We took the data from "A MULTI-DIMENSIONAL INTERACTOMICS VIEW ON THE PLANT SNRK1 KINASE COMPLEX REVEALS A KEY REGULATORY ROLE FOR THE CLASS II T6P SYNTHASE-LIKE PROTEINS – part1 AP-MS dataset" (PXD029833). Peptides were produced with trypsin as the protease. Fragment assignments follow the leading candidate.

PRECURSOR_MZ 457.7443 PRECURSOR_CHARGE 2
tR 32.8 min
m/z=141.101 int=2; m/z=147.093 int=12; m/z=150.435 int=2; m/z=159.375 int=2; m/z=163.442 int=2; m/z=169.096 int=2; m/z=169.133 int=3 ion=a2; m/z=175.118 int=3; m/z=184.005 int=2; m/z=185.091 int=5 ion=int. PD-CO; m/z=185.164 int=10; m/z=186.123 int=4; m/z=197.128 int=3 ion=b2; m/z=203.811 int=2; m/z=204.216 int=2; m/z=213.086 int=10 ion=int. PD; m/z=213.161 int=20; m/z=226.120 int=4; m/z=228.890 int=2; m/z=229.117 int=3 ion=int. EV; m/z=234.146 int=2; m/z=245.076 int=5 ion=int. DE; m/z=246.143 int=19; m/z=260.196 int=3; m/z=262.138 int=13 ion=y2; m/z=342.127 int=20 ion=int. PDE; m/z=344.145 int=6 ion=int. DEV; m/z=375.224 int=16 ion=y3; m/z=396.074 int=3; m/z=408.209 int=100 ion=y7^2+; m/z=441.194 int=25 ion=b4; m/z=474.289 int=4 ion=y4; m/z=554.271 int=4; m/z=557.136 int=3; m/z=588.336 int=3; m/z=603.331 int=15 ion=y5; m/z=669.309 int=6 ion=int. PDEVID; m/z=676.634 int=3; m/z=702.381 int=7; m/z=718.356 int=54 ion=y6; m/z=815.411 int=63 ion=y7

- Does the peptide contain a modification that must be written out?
  No, none.

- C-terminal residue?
  Lysine (K).

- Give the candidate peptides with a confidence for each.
  VPDEVIDK, probability 99%

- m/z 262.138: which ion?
  The peak at m/z 262.138 comes from y2, that is, the last 2 residues (DK), charge 1+.